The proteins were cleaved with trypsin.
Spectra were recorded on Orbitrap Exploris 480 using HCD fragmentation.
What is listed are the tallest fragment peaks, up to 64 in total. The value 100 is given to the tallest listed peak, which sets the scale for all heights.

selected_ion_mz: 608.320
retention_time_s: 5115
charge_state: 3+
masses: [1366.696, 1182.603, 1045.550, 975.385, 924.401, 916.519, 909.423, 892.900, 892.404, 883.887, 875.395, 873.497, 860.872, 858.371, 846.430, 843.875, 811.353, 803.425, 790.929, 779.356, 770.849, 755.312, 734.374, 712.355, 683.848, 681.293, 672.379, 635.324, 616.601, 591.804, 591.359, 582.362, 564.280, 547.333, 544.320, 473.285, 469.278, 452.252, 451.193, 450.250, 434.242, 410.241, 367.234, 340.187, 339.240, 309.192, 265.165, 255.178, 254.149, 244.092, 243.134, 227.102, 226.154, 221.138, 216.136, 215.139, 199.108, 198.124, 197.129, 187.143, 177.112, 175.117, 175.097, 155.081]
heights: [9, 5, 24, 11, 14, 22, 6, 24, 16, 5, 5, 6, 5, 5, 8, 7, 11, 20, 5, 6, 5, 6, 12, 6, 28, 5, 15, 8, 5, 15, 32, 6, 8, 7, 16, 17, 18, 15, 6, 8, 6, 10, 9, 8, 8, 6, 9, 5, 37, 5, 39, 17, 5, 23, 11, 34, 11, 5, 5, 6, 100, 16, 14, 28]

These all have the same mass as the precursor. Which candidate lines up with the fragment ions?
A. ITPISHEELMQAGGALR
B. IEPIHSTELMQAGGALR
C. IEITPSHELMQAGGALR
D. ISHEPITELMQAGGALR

The answer is IEITPSHELMQAGGALR, option C. How many b and y ions match? 8 for A, 10 for B, 15 for C and 8 for D.

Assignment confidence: confident
Identified fragments:
175.117 → y(1)
473.285 → y(5)
544.320 → y(6)
672.379 → y(7)
803.425 → y(8)
916.519 → y(9)
1045.550 → y(10)
1182.603 → y(11)
591.804 → y(11)^2+
635.324 → y(12)^2+
1366.696 → y(13)
683.848 → y(13)^2+
734.374 → y(14)^2+
790.929 → y(15)^2+
243.134 → b(2)
450.250 → y(9)-17^2+
846.430 → y(16)-18^2+
215.139 → a(2)
451.193 → int PSHE
564.280 → int PSHEL